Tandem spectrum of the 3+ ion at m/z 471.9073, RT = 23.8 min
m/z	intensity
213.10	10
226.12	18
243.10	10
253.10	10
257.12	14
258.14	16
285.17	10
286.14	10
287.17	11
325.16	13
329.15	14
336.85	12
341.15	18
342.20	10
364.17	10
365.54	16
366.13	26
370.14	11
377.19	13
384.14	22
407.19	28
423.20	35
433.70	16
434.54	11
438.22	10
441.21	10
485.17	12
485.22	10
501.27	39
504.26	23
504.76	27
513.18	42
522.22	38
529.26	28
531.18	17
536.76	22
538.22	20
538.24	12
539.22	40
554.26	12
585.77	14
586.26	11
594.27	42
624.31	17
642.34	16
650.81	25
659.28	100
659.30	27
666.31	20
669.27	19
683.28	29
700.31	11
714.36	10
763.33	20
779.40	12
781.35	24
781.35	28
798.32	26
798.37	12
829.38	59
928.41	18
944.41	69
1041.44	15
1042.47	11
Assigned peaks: 407.19 y3 +MEK, 522.22 y4 +D, 659.28 y5 +H, 829.38 y7 +GI, 944.41 y8 +D, 536.76 y9^2 +K, 594.27 y10^2 +D, 650.81 y11^2 +I, 342.20 b3 +LID, 642.34 b6 +KDG, 504.26 b9^2 +IHD, 258.14 y2-H2O, 253.10 y4-NH3^2, 585.77 y10-NH3^2, 513.18 HDME internal, 504.76 b9^2 iso1
Best candidate: LIDKDGIHDMEK
Certainty: confident
Modifications: none | Formula: C60H100N16O21S | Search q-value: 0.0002

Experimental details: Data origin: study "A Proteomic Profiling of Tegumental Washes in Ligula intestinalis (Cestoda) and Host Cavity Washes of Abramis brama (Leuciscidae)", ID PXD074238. Sample details: extract: PBS wash with protease inhibitors. Proteins were cut into peptides with trypsin. The instrument was timsTOF Pro.